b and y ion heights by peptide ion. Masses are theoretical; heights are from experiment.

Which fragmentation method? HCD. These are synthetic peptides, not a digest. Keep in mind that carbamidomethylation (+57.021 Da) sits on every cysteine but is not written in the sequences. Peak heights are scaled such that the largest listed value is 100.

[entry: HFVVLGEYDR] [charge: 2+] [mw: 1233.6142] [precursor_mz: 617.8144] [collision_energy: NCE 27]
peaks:
175.12:12 "y1"
285.13:89 "b2"
290.15:1 "y2"
384.20:25 "b3"
453.21:5 "y3"
483.27:17 "b4"
549.28:1 "y9^2"
582.25:3 "y4"
596.36:11 "b5"
639.27:28 "y5"
653.38:2 "b6"
752.36:27 "y6"
782.42:2 "b7"
851.43:45 "y7"
945.48:1 "b8"
950.49:100 "y8"
1060.51:3 "b9"
1097.56:42 "y9"
$$$$

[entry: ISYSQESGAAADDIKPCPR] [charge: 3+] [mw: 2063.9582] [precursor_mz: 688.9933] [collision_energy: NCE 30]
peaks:
175.12:6 "y1"
201.12:48 "b2"
272.17:11 "y2"
329.18:4 "y5^2"
364.19:5 "b3"
385.72:5 "y6^2"
443.23:8 "y7^2"
451.22:5 "b4"
500.75:4 "y8^2"
529.26:83 "y4"
536.27:11 "y9^2"
571.78:21 "y10^2"
579.28:4 "b5"
607.30:15 "y11^2"
635.81:41 "y12^2"
657.35:32 "y5"
679.33:100 "y13^2"
743.85:77 "y14^2"
770.43:24 "y6"
807.88:32 "y15^2"
851.40:93 "y16^2"
885.46:12 "y7"
932.93:40 "y17^2"
976.44:46 "y18^2"
1000.49:17 "y8"
1071.53:21 "y9"
1142.56:19 "y10"
1270.62:8 "y12"
1357.65:8 "y13"
1486.70:4 "y14"
$$$$

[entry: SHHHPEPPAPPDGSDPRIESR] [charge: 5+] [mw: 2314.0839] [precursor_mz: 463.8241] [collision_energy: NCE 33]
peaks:
175.12:4 "y1"
225.10:5 "b2"
262.15:10 "y2"
330.69:1 "y5^2"
362.16:3 "b3"
363.16:5 "b6^2"
379.22:100 "y6^2"
391.19:1 "y3"
411.69:28 "b7^2"
460.21:9 "b8^2"
480.25:1 "y8^2"
495.73:30 "b9^2"
499.22:10 "b4"
504.28:3 "y4"
508.76:10 "y9^2"
544.26:2 "b10^2"
566.27:7 "y10^2"
614.80:23 "y11^2"
663.33:1 "y12^2"
725.31:12 "b6"
757.43:3 "y6"
822.36:1 "b7"
990.45:1 "b9"
$$$$

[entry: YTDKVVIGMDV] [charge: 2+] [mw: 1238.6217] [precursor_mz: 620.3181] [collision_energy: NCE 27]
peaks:
118.09:34 "y1"
233.11:100 "y2"
265.12:15 "b2"
364.15:11 "y3"
421.18:13 "y4"
534.26:25 "y5"
607.31:32 "b5"
706.38:64 "b6"
819.46:48 "b7"
876.48:46 "b8"
1007.52:29 "b9"
1122.55:28 "b10"
$$$$

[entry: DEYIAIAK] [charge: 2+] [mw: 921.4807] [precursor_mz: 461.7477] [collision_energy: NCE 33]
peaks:
147.11:43 "y1"
218.15:96 "y2"
245.08:86 "b2"
331.23:45 "y3"
402.27:100 "y4"
408.14:14 "b3"
515.36:68 "y5"
521.22:2 "b4"
678.42:87 "y6"
807.46:3 "y7"
$$$$

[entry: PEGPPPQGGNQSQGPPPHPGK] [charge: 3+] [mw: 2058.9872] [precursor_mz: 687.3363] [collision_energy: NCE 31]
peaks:
147.11:7 "y1"
204.13:9 "y2"
227.10:54 "b2"
284.12:41 "b3"
301.19:89 "y3"
316.68:6 "y6^2"
365.21:32 "y7^2"
381.18:23 "b4"
393.72:11 "y8^2"
438.25:6 "y4"
457.75:3 "y9^2"
478.23:41 "b5"
501.26:6 "y10^2"
535.30:19 "y5"
575.28:6 "b6"
622.31:3 "y12^2"
632.35:49 "y6"
650.82:4 "y13^2"
679.33:17 "y14^2"
703.34:42 "b7"
729.40:68 "y7"
743.36:6 "y15^2"
760.36:9 "b8"
786.43:100 "y8"
791.89:30 "y16^2"
817.38:8 "b9"
840.42:61 "y17^2"
880.41:23 "b18^2"
888.94:30 "y18^2"
914.48:15 "y9"
917.45:65 "y19^2"
931.43:13 "b10"
957.45:2 "b20^2"
981.97:10 "y20^2"
1001.52:31 "y10"
1059.49:10 "b11"
1146.52:6 "b12"
1243.62:1 "y12"
1274.58:3 "b13"
1300.64:2 "y13"
1331.60:5 "b14"
1357.66:6 "y14"
1582.77:5 "y16"
1679.82:4 "y17"
$$$$

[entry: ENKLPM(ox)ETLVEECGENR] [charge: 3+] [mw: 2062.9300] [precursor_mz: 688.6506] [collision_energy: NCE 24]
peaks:
175.12:6 "y1"
244.09:3 "b2"
289.16:12 "y2"
318.13:12 "y5^2"
372.19:7 "b3"
382.65:4 "y6^2"
418.20:4 "y3"
447.17:9 "y7^2"
475.23:33 "y4"
480.23:19 "b8^2"
485.27:16 "b4"
496.71:15 "y8^2"
536.77:18 "b9^2"
553.25:4 "y9^2"
582.32:1 "b5"
586.30:14 "b10^2"
603.77:7 "y10^2"
635.26:48 "y5"
650.83:8 "b11^2"
715.35:6 "b12^2"
729.36:3 "b6"
764.30:56 "y6"
790.34:22 "y13^2"
795.36:2 "b13^2"
846.88:3 "y14^2"
858.40:5 "b7"
893.34:100 "y7"
910.93:4 "y15^2"
945.42:3 "b16^2"
959.45:10 "b8"
992.41:58 "y8"
1072.53:15 "b9"
1105.49:12 "y9"
1171.60:5 "b10"
1206.54:3 "y10"
1300.65:2 "b11"
1429.69:2 "b12"
$$$$

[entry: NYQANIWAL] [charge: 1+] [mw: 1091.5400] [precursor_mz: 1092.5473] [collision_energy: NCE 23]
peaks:
406.17:9 "b3"
477.21:12 "b4"
591.25:19 "b5"
704.34:100 "b6"
890.42:39 "b7"
961.45:48 "b8"
$$$$

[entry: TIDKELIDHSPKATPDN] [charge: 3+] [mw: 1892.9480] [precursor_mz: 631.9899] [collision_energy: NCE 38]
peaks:
133.06:59 "y1"
215.14:40 "b2"
248.09:23 "y2"
330.17:11 "b3"
345.14:100 "y3"
446.19:17 "y4"
458.26:12 "b4"
483.74:4 "y9^2"
533.28:7 "b9^2"
576.80:10 "b10^2"
587.30:24 "b5"
645.32:4 "y6"
689.37:4 "b12^2"
700.39:22 "b6"
724.89:5 "b13^2"
742.37:34 "y7"
775.41:9 "b14^2"
813.47:7 "b7"
829.41:12 "y8"
840.42:8 "y15^2"
928.50:17 "b8"
966.46:5 "y9"
1065.56:4 "b9"
1081.49:4 "y10"
1152.59:8 "b10"
$$$$

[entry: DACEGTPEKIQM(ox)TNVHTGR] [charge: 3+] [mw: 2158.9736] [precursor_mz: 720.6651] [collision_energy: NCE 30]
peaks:
187.07:15 "b2"
333.19:9 "y3"
347.10:46 "b3"
470.25:17 "y4"
569.32:8 "y5"
650.84:12 "y11^2"
763.89:100 "y13^2"
784.41:9 "y7"
814.41:18 "y14^2"
842.93:63 "y15^2"
907.45:44 "y16^2"
987.46:17 "y17^2"
1059.50:12 "y9"
$$$$

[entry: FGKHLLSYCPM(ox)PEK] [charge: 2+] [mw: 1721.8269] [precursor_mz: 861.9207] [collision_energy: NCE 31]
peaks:
147.11:12 "y1"
205.10:2 "b2"
276.16:6 "y2"
333.19:20 "b3"
373.21:100 "y3"
470.25:18 "b4"
553.78:4 "b9^2"
583.34:66 "b5"
602.30:6 "b10^2"
617.30:54 "y5"
675.82:8 "b11^2"
695.83:45 "y11^2"
696.42:55 "b6"
759.88:10 "y12^2"
777.33:20 "y6"
783.45:16 "b7"
788.39:5 "y13^2"
788.87:11 "b13^2"
940.39:19 "y7"
946.51:20 "b8"
1027.42:59 "y8"
1106.55:30 "b9"
1140.51:70 "y9"
1203.60:4 "b10"
1253.59:43 "y10"
1350.63:27 "b11"
1390.65:23 "y11"
$$$$

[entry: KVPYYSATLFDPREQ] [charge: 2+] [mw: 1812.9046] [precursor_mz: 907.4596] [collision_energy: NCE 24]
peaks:
147.08:1 "y1"
228.17:5 "b2"
325.22:1 "b3"
432.22:1 "y3"
488.29:1 "b4"
529.27:100 "y4"
644.30:3 "y5"
651.35:2 "b5"
663.82:1 "y11^2"
738.38:1 "b6"
745.35:1 "y12^2"
769.90:1 "b13^2"
791.37:6 "y6"
793.88:40 "y13^2"
809.42:1 "b7"
834.43:1 "b14^2"
843.41:5 "y14^2"
904.45:3 "y7"
910.47:2 "b8"
1005.50:5 "y8"
1023.55:2 "b9"
1076.54:2 "y9"
1163.57:5 "y10"
1170.62:1 "b10"
1285.65:36 "b11"
1326.63:4 "y11"
1489.70:1 "y12"
1586.75:11 "y13"
1685.82:1 "y14"
$$$$

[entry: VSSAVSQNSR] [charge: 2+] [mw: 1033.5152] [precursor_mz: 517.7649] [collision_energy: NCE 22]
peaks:
187.11:23 "b2"
345.18:26 "b4"
424.71:21 "y8^2"
444.25:22 "b5"
591.28:100 "y5"
690.35:42 "y6"
761.39:19 "y7"
848.42:56 "y8"
935.45:18 "y9"
$$$$